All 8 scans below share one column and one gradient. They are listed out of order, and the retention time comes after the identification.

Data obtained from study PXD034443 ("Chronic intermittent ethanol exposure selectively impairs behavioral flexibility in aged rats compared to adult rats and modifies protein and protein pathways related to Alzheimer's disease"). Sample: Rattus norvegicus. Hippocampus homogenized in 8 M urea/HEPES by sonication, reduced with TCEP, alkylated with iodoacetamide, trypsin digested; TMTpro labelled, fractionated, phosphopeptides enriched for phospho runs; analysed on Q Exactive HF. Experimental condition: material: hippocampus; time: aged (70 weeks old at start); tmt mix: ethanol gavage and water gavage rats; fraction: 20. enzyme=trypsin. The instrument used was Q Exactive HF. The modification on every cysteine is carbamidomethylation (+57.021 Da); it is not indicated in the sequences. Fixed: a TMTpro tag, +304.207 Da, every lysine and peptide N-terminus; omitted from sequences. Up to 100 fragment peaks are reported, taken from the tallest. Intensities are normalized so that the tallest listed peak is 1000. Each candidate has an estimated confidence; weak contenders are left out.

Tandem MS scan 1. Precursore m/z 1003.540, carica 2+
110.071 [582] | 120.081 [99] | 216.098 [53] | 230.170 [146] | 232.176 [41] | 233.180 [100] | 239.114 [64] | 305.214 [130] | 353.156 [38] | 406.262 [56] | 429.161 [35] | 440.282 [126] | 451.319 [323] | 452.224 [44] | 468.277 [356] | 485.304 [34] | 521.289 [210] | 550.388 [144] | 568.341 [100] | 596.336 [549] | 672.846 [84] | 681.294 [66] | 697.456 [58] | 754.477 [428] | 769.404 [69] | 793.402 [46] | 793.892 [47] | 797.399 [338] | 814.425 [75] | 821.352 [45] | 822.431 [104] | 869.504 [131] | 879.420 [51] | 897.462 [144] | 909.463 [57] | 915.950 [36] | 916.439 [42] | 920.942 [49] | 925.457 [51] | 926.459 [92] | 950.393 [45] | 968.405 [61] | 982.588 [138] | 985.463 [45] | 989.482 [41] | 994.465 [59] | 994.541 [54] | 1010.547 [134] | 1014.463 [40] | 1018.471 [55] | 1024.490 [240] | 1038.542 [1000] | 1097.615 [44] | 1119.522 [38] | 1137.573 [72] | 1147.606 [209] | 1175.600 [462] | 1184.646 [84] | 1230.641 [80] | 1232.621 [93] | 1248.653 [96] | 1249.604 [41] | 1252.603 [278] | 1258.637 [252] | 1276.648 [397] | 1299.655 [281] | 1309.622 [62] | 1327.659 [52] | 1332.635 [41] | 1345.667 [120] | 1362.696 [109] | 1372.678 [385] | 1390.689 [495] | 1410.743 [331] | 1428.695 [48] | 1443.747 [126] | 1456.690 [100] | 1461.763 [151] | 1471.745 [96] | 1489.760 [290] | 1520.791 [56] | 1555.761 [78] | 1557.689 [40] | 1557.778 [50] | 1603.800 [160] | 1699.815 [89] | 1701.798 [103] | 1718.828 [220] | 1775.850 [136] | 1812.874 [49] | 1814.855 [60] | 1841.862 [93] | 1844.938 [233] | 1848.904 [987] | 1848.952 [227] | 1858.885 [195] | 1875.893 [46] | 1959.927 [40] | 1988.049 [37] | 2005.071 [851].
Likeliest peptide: YQPESDIDGFVK (confidence 0.99)
Marked peaks: 120.081 = Imm-F | 305.214 = tag ion | 429.161 = int PESD | 440.282 = a1 | 451.319 = y1 | 468.277 = b1 | 550.388 = y2 | 568.341 = a2 | 596.336 = b2 | 697.456 = y3 | 754.477 = y4 | 822.431 = b4 | 869.504 = y5 | 909.463 = b5 | 982.588 = y6 | 994.541 = parent-H2O++ | 1024.490 = b6 | 1097.615 = y7 | 1137.573 = b7 | 1184.646 = y8 | 1252.603 = b8 | 1309.622 = b9 | 1410.743 = y10 | 1428.695 = a10 | 1456.690 = b10 | 1520.791 = y11-H2O | 1555.761 = b11
Recorded at 70.1 min

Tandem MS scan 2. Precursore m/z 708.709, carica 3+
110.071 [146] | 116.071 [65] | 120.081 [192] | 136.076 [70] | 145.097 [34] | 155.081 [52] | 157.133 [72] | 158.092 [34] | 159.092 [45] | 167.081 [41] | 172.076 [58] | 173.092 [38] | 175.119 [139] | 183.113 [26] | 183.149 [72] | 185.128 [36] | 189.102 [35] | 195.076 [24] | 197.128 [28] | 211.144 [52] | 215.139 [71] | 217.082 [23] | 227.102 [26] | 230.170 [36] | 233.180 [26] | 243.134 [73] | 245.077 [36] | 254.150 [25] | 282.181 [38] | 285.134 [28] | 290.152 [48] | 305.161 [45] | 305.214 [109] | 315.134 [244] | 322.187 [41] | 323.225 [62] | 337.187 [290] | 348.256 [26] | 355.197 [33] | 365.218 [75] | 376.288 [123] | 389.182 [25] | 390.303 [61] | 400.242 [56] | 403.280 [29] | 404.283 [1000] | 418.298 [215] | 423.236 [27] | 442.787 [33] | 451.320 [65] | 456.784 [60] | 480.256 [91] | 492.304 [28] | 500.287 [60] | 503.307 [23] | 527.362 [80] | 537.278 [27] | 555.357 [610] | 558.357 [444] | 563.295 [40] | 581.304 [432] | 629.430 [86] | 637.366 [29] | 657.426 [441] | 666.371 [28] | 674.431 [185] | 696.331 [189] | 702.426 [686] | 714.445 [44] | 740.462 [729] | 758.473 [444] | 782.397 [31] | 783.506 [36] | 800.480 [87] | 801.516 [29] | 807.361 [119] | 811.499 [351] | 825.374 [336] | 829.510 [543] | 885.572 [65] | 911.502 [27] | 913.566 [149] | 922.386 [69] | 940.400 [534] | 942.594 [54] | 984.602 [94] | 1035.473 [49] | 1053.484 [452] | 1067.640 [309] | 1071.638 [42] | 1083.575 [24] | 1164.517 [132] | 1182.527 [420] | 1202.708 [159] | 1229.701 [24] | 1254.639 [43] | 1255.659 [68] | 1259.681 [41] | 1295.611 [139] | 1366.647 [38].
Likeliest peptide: VPGVTAIELDEDTGTFR (confidence 0.99)
Marked peaks: 120.081 = Imm-F | 145.097 = int TA-CO | 155.081 = int PG | 157.133 = int AI-CO | 158.092 = y1-NH3 | 173.092 = int TA | 175.119 = y1 | 185.128 = int AI | 215.139 = int IE-CO | 217.082 = int DT | 243.134 = int IE | 245.077 = int DE | 254.150 = int PGV | 305.161 = y2-NH3 | 305.214 = tag ion | 322.187 = y2 | 355.197 = int PGVT | 376.288 = a1 | 404.283 = b1 | 423.236 = y3 | 480.256 = y4 | 558.357 = b3 | 563.295 = y5-H2O | 581.304 = y5 | 629.430 = a4 | 657.426 = b4 | 696.331 = y6 | 740.462 = b5-H2O | 758.473 = b5 | 801.516 = a6 | 807.361 = y7-H2O | 811.499 = b6-H2O | 825.374 = y7 | 829.510 = b6 | 922.386 = y8-H2O | 940.400 = y8 | 942.594 = b7 | 1035.473 = y9-H2O | 1053.484 = y9 | 1071.638 = b8 | 1164.517 = y10-H2O | 1182.527 = y10 | 1295.611 = y11 | 1366.647 = y12
Recorded at 83.2 min

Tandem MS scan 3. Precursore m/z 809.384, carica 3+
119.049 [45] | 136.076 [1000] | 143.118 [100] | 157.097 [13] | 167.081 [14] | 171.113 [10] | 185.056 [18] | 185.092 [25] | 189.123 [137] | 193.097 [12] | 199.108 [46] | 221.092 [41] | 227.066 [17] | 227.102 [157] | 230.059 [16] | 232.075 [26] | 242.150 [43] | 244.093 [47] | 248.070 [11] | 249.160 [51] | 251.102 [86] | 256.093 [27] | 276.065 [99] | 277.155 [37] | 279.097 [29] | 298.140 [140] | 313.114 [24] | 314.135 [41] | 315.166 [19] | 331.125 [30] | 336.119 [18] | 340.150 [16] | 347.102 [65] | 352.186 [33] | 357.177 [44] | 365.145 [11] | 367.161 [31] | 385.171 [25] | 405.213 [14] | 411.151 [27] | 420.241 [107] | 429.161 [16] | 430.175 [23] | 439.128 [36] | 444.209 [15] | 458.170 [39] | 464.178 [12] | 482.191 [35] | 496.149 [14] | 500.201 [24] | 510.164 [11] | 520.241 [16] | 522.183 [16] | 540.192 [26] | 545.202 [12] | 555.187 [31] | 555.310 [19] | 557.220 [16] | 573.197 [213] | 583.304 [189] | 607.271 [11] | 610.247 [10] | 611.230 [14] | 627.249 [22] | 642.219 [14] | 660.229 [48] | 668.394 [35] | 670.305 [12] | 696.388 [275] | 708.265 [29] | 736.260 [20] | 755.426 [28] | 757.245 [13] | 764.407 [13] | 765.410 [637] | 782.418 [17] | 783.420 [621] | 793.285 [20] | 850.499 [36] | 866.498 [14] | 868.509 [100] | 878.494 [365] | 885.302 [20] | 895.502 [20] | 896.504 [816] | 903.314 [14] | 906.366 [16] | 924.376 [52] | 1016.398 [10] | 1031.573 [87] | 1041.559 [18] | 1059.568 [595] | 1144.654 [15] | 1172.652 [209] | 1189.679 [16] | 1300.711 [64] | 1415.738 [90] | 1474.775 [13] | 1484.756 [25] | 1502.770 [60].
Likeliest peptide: DYLSLYLQDSPEACDYGL (confidence 0.99)
Marked peaks: 136.076 = Imm-Y | 157.097 = int SP-CO | 167.081 = int SP-H2O | 171.113 = y2-H2O | 185.092 = int SP | 189.123 = y2 | 193.097 = int YG-CO | 199.108 = int PE-CO | 221.092 = int YG | 227.102 = int PE | 232.075 = int AC | 242.150 = int LQ | 244.093 = int QD | 248.070 = int CD-CO | 249.160 = int YL-CO | 251.102 = int DY-CO | 276.065 = int CD | 277.155 = int YL | 279.097 = int DY | 298.140 = int PEA | 313.114 = int QDS-H2O | 314.135 = int SPE | 331.125 = int QDS | 336.119 = int DYG | 347.102 = int ACD | 352.186 = y3 | 357.177 = int LQD | 385.171 = int SPEA | 405.213 = int YLQ | 420.241 = b1 | 429.161 = int DSPE | 439.128 = int CDY | 444.209 = int LQDS | 458.170 = int PEAC | 496.149 = int CDYG | 510.164 = int ACDY | 520.241 = int YLQD | 555.310 = a2 | 573.197 = int PEACD | 583.304 = b2 | 627.249 = y5 | 668.394 = a3 | 696.388 = b3 | 736.260 = int PEACDY | 755.426 = a4 | 765.410 = b4-H2O | 783.420 = b4 | 868.509 = a5 | 878.494 = b5-H2O | 896.504 = b5 | 906.366 = y8-H2O | 924.376 = y8 | 1031.573 = a6 | 1041.559 = b6-H2O | 1059.568 = b6 | 1144.654 = a7 | 1172.652 = b7 | 1300.711 = b8 | 1415.738 = b9 | 1474.775 = a10 | 1484.756 = b10-H2O | 1502.770 = b10
Recorded at 104.3 min

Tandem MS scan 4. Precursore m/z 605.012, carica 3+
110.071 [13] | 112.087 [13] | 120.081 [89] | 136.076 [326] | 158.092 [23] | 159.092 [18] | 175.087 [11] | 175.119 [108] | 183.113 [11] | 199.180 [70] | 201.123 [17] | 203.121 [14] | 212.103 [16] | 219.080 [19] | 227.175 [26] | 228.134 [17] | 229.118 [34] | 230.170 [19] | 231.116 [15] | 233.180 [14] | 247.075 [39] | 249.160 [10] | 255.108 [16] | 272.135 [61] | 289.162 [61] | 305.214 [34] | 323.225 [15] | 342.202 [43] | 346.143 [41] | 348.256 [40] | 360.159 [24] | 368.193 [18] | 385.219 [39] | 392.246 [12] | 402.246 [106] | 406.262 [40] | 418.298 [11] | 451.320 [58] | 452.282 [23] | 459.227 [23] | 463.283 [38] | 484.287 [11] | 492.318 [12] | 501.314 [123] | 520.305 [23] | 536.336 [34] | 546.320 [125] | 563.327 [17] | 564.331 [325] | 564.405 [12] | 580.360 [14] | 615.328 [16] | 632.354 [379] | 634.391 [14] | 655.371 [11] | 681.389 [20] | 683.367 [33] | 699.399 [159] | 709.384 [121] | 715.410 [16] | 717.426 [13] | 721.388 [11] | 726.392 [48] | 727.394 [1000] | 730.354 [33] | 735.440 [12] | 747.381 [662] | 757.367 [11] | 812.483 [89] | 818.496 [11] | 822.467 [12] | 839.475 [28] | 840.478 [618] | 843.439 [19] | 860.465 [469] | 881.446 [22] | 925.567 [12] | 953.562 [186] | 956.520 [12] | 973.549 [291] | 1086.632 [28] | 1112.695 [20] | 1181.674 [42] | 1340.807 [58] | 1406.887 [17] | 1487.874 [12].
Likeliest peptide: TGTYILIDMVLNR (confidence 0.99)
Marked peaks: 112.087 = Imm-R-NH3 | 136.076 = Imm-Y | 158.092 = y1-NH3 | 175.119 = y1 | 199.180 = int IL-CO | 201.123 = int ID-CO | 203.121 = int MV-CO | 219.080 = int DM-CO | 227.175 = int IL | 228.134 = int LN | 229.118 = int ID | 231.116 = int MV | 247.075 = int DM | 272.135 = y2-NH3 | 289.162 = y2 | 305.214 = tag ion | 342.202 = int LID | 346.143 = int DMV | 360.159 = int IDM | 385.219 = y3-NH3 | 402.246 = y3 | 406.262 = b1 | 459.227 = int IDMV | 463.283 = b2 | 484.287 = y4-NH3 | 501.314 = y4 | 536.336 = a3 | 546.320 = b3-H2O | 564.331 = b3 | 615.328 = y5-NH3 | 632.354 = y5 | 699.399 = a4 | 709.384 = b4-H2O | 727.394 = b4 | 730.354 = y6-NH3 | 747.381 = y6 | 812.483 = a5 | 822.467 = b5-H2O | 840.478 = b5 | 843.439 = y7-NH3 | 860.465 = y7 | 925.567 = a6 | 953.562 = b6 | 956.520 = y8-NH3 | 973.549 = y8 | 1086.632 = y9 | 1181.674 = b8
Recorded at 99.3 min

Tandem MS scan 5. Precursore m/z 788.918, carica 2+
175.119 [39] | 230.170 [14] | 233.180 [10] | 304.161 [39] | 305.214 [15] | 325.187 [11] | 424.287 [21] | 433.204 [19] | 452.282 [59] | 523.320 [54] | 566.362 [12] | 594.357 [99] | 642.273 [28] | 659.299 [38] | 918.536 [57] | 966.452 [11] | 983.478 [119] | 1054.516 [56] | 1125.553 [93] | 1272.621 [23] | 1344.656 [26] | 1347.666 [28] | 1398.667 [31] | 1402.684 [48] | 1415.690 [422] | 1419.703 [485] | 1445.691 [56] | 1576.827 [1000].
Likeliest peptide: FAAPVQPEEER (confidence 0.99)
Marked peaks: 175.119 = y1 | 304.161 = y2 | 305.214 = tag ion | 325.187 = int PVQ | 424.287 = a1 | 433.204 = y3 | 452.282 = b1 | 523.320 = b2 | 566.362 = a3 | 594.357 = b3 | 642.273 = y5-NH3 | 659.299 = y5 | 918.536 = b6 | 966.452 = y8-NH3 | 983.478 = y8 | 1054.516 = y9 | 1125.553 = y10 | 1576.827 = parent
Recorded at 49.9 min

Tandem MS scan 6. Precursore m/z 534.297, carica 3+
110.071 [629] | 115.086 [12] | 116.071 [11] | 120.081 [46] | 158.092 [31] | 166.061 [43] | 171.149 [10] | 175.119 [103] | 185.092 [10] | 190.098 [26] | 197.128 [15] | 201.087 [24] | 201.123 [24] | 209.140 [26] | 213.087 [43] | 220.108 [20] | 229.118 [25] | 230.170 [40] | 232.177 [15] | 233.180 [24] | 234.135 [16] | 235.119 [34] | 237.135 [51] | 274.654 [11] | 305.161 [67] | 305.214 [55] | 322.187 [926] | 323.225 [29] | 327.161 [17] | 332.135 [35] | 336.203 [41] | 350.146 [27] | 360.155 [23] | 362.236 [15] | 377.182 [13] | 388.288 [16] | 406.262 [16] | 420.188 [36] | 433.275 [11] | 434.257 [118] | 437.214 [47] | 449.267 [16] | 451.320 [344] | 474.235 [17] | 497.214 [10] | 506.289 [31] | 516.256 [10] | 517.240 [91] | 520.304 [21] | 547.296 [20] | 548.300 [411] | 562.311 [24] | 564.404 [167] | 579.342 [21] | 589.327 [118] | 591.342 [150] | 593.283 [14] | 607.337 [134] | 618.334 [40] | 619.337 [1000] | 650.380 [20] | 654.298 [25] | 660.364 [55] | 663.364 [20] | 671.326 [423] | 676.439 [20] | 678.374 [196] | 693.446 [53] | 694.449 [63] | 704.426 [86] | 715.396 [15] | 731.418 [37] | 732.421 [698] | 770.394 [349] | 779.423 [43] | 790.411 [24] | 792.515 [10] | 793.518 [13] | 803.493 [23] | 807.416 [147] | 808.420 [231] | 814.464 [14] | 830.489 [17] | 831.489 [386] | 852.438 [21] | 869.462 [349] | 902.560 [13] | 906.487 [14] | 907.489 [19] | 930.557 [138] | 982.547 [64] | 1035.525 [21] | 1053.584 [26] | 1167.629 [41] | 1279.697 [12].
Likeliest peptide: ENAIVVHPDFR (confidence 0.99)
Marked peaks: 110.071 = Imm-H | 120.081 = Imm-F | 158.092 = y1-NH3 | 175.119 = y1 | 185.092 = int PD-CO | 209.140 = int VH-CO | 213.087 = int PD | 235.119 = int HP | 237.135 = int VH | 305.161 = y2-NH3 | 305.214 = tag ion | 322.187 = y2 | 327.161 = y5-H2O++ | 336.203 = int VVH | 350.146 = int HPD | 360.155 = int PDF | 406.262 = a1 | 420.188 = y3-NH3 | 434.257 = b1 | 437.214 = y3 | 497.214 = int HPDF | 516.256 = y4-H2O | 517.240 = y4-NH3 | 520.304 = a2 | 548.300 = b2 | 591.342 = a3 | 619.337 = b3 | 654.298 = y5-NH3 | 671.326 = y5 | 704.426 = a4 | 715.396 = b4-NH3 | 732.421 = b4 | 770.394 = y6 | 803.493 = a5 | 814.464 = b5-NH3 | 831.489 = b5 | 852.438 = y7-NH3 | 869.462 = y7 | 902.560 = a6 | 930.557 = b6 | 982.547 = y8 | 1053.584 = y9 | 1167.629 = y10 | 1279.697 = b9
Recorded at 48.6 min

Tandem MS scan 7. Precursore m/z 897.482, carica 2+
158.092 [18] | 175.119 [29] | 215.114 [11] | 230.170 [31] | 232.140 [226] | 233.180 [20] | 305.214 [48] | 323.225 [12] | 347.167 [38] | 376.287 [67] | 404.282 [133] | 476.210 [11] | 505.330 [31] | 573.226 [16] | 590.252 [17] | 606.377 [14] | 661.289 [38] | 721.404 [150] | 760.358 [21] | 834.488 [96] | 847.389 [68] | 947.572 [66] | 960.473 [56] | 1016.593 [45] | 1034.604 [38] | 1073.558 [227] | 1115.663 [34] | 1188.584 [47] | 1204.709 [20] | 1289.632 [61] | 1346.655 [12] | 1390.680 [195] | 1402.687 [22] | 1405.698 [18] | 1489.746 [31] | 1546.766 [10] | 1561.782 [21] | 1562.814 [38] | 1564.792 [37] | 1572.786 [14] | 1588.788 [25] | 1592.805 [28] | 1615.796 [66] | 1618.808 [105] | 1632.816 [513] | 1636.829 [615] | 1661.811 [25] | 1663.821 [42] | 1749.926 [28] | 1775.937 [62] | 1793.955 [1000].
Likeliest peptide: VTTDIISVANEDGR (confidence 0.99)
Marked peaks: 158.092 = y1-NH3 | 175.119 = y1 | 215.114 = y2-NH3 | 232.140 = y2 | 305.214 = tag ion | 347.167 = y3 | 376.287 = a1 | 404.282 = b1 | 476.210 = y4 | 505.330 = b2 | 573.226 = y5-NH3 | 590.252 = y5 | 606.377 = b3 | 661.289 = y6 | 721.404 = b4 | 760.358 = y7 | 834.488 = b5 | 847.389 = y8 | 947.572 = b6 | 960.473 = y9 | 1016.593 = b7-H2O | 1034.604 = b7 | 1073.558 = y10 | 1115.663 = b8-H2O | 1188.584 = y11 | 1204.709 = b9 | 1289.632 = y12 | 1390.680 = y13 | 1562.814 = b12 | 1793.955 = parent
Recorded at 68.0 min

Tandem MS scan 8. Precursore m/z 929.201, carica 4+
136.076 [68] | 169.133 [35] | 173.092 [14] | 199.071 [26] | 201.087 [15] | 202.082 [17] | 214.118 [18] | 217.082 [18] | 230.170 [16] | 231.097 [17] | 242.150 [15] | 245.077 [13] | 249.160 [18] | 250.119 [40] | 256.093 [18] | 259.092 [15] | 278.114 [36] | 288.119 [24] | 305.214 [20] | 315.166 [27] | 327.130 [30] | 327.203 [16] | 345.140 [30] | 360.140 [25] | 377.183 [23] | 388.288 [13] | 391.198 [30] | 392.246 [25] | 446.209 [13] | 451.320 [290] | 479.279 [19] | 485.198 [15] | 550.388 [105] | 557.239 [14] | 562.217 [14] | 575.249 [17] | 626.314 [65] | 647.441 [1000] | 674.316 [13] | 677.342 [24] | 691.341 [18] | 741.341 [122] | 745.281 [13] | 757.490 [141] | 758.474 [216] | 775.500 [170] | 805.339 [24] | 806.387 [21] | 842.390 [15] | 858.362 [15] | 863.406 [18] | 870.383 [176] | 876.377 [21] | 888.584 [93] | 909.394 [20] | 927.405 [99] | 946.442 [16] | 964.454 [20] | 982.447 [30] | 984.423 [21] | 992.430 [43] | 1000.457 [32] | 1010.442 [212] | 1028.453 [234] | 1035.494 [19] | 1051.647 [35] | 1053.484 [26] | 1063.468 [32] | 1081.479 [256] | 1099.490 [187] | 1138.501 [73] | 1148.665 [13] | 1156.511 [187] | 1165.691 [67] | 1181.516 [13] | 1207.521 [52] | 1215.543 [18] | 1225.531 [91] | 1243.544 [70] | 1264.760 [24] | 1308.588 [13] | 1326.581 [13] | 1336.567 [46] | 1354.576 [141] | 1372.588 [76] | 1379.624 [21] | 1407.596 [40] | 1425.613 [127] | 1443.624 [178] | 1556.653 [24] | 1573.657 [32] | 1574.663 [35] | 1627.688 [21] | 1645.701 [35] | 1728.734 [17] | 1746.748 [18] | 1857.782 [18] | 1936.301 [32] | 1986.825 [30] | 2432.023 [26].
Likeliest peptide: SSM(ox)DEGTAGSEAMATEEMSNLVNYIQPVK (confidence 0.99)
Marked peaks: 136.076 = Imm-Y | 173.092 = int TA | 199.071 = int SE-H2O | 201.087 = int EA | 202.082 = int SN | 214.118 = int VN | 217.082 = int SE | 231.097 = int TE | 242.150 = int IQ | 245.077 = int DE | 250.119 = int NY-CO | 259.092 = int EE | 278.114 = int NY | 288.119 = int EGT | 305.214 = tag ion | 315.166 = int SNL | 327.203 = int NLV | 345.140 = int AGSE | 360.140 = int TEE | 377.183 = int VNY | 391.198 = int NYI | 392.246 = b1 | 446.209 = int MSNL | 451.320 = y1 | 479.279 = b2 | 550.388 = y2 | 626.314 = b3 | 647.441 = y3 | 677.342 = b4-CH4SO | 741.341 = b4 | 757.490 = y4-H2O | 758.474 = y4-NH3 | 775.500 = y4 | 806.387 = b5-CH4SO | 842.390 = a5 | 863.406 = b6-CH4SO | 870.383 = b5 | 888.584 = y5 | 909.394 = b6-H2O | 927.405 = b6 | 964.454 = b7-CH4SO | 1000.457 = a7 | 1010.442 = b7-H2O | 1028.453 = b7 | 1035.494 = b8-CH4SO | 1051.647 = y6 | 1081.479 = b8-H2O | 1099.490 = b8 | 1138.501 = b9-H2O | 1148.665 = y7-NH3 | 1156.511 = b9 | 1165.691 = y7 | 1215.543 = a10 | 1225.531 = b10-H2O | 1243.544 = b10 | 1264.760 = y8 | 1308.588 = b11-CH4SO | 1354.576 = b11-H2O | 1372.588 = b11 | 1379.624 = b12-CH4SO | 1425.613 = b12-H2O | 1443.624 = b12 | 1556.653 = b13-H2O | 1574.663 = b13 | 1627.688 = b14-H2O | 1645.701 = b14 | 1728.734 = b15-H2O | 1746.748 = b15 | 1857.782 = b16-H2O | 1986.825 = b17-H2O | 2432.023 = b21-H2O
Recorded at 95.2 min